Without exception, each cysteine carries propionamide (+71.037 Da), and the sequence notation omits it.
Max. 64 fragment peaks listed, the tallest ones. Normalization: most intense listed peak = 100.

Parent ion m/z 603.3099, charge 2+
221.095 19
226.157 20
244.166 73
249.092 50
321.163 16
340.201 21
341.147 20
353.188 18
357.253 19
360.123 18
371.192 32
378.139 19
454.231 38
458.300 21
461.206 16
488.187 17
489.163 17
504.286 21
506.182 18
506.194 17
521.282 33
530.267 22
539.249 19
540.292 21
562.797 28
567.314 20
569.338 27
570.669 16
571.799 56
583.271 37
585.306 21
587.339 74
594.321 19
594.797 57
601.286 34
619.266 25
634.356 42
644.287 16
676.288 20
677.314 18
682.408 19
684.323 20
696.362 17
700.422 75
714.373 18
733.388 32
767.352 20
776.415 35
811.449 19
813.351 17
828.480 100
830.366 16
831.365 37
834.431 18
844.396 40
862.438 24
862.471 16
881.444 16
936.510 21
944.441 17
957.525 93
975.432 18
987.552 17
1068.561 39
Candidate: M[+15.9949]TEQLETIPK
Confidence in the match: 0.99
Not ruled out: nothing close
Modifications: oxidation on M1; Elemental formula: C51H88N12O19S; Precursor error: +3.6 ppm; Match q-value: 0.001; Protein: Microtubule-associated protein 2 (MAP2, P11137); Position in protein: 1400-1409; Measured neutral mass: 1204.605 Da; Cleavage: one end was not made by the enzyme; Stretches of unproven order: M1-T2, P9-K10
Ion assignments:
221.095	a(2)
226.157	y(2)-18
244.166	y(2)
249.092	b(2)
357.253	y(3)
360.123	b(3)-18
371.192	internal-EQL
378.139	b(3)
458.300	y(4)
488.187	b(4)-18
489.163	b(4)-17
506.194	b(4)
521.282	y(9)-17^2
569.338	y(5)-18
587.339	y(5)
594.797	prec-17^2
619.266	b(5)
682.408	y(6)-18
684.323	b(6)-64
700.422	y(6)
811.449	y(7)-17
828.480	y(7)
831.365	b(7)-18
944.441	b(8)-18
957.525	y(8)

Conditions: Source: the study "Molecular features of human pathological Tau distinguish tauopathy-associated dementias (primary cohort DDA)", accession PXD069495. This sample is of Homo sapiens origin. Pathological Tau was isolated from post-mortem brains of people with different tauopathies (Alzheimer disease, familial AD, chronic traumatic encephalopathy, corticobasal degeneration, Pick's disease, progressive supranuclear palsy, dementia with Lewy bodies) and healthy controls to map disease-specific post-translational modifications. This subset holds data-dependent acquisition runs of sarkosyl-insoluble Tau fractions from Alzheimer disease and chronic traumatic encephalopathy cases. Recorded for this sample: material: cerebral cortex; clinical group: chronic traumatic encephalopathy; extract: sarkosyl-insoluble fraction. Digestion of the proteins employed trypsin. Acquisition was done on timsTOF Pro.